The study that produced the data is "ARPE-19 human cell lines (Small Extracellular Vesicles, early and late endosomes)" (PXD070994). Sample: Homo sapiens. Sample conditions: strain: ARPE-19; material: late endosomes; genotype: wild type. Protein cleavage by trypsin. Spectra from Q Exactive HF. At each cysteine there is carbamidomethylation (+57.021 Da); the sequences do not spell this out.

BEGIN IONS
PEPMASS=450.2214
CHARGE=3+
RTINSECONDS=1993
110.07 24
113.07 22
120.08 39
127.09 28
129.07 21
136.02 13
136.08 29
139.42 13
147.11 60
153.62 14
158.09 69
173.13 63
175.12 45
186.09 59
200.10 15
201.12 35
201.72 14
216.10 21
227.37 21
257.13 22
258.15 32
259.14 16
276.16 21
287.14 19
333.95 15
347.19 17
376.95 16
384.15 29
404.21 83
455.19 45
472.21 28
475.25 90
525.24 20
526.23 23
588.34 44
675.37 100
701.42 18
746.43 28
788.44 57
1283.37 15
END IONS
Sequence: NAASGAAMSLAGAEK
Match probability: 0.99
Close rivals: -
Modified residues: none
Elemental formula: C54H93N17O21S
Error: -2.1 ppm
Matched intensity: 68%
Bonds covered: 10 of 14
Taxon: Homo sapiens
Observed mass: 1347.642 Da
Cleavage: one end was not made by the enzyme
Order not shown by the fragments: N1-A2, S4-A6, A7-M8
Ion assignments:
147.11: y1
276.16: y2
347.19: y3
404.21: y4
475.25: y5
588.34: y6
675.37: y7
186.09: b2
257.13: b3
472.21: b6
258.15: y2-H2O
384.15: b5-NH3
455.19: b6-NH3
525.24: b7-H2O
526.23: b7-NH3
158.09: a2
129.07: internal GA
173.13: internal SL-CO
200.10: internal GAA
201.12: internal SL
216.10: internal ASG
287.14: internal AASG